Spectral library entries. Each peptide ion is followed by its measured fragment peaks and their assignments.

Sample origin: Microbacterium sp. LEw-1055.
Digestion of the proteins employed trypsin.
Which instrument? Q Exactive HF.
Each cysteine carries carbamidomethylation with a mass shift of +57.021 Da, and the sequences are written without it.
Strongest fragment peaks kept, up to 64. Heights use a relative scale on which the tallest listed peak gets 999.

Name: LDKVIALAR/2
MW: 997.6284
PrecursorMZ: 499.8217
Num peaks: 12
70.066 144
72.081 343 imm. V
74.367 79
84.081 331 imm. K-NH3
86.097 779 imm. L/I
110.072 104
129.102 999
175.119 149 y1
303.176 101
430.276 94 y4
543.365 480 y5
642.427 125 y6
Conf.: 99%